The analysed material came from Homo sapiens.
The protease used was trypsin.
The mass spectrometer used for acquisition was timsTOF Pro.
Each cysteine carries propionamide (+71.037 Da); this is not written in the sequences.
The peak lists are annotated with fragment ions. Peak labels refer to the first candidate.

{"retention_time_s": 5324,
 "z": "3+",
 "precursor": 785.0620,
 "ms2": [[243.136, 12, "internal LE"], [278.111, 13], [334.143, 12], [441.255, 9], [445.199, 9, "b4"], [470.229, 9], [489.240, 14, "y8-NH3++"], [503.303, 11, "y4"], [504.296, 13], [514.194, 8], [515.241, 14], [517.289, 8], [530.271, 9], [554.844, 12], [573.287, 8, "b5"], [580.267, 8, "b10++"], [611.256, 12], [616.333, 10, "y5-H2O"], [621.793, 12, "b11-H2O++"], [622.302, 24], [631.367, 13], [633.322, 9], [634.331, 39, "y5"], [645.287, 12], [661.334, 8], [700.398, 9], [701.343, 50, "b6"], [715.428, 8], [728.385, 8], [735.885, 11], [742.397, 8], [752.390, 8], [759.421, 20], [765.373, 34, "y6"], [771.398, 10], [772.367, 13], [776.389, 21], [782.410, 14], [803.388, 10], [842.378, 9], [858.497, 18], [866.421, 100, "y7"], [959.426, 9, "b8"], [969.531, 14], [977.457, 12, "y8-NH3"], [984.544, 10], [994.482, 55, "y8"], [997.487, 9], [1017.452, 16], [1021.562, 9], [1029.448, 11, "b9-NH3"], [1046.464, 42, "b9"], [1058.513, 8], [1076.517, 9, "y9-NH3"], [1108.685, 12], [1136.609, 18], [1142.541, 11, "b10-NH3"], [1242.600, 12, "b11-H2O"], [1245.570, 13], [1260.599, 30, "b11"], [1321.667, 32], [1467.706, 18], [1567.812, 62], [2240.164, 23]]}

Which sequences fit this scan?
DSLEKQEESITVQTMMNTLR
Probability correct: 99%